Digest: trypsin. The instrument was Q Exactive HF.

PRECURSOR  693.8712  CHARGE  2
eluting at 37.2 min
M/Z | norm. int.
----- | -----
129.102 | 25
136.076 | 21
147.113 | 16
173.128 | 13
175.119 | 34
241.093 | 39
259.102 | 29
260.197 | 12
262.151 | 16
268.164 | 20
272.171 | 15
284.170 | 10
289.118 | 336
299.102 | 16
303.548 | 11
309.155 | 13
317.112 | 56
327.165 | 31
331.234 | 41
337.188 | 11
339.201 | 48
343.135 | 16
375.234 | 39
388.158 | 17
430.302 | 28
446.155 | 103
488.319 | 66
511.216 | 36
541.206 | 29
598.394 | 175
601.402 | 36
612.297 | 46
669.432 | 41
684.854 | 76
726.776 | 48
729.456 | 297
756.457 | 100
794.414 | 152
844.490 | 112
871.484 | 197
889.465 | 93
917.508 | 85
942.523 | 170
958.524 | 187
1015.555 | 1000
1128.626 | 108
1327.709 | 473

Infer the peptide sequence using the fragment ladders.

For the precursor at m/z 693.8712 in charge state 2+, the neutral mass is 1385.728 Da.

y series (read from the C-terminus; start 19.018, water plus a proton):
y1 175.119: +156.101 = R
y2 262.151: +87.032 = S
y3 375.234: +113.083 = L/I
y4 488.319: +113.085 = L/I
y5 601.402: +113.083 = L/I
y(n) 729.456: +128.054 = a gap that could be Q, or A + G
y(n) 844.490: +115.034 = D
y(n) 958.524: +114.034 = N
y(n) 1015.555: +57.031 = G
y(n) 1128.626: +113.071 = L/I
What is left from the last y ion to MH+: 258.11 = a gap of unknown composition

Putting the steps together: <gap 258.11>LGND<gap 128.054>LLLSR. This is not a full sequence. Leu and Ile weigh the same, so both are written L.

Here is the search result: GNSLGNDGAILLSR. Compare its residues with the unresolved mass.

GNS accounts for the 258.11 gap (calc. 258.096).
GA accounts for the 128.054 gap (calc. 128.059).
Calculated mass 1385.726 Da; observed 1385.728 Da.

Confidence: confident
Labelled peaks:
175.119: y1
241.093: b3-H2O
259.102: b3
262.151: y2
375.234: y3
488.319: y4
601.402: y5
684.854: p-H2O++
729.456: y7
844.490: y8
958.524: y9
1015.555: y10
1128.626: y11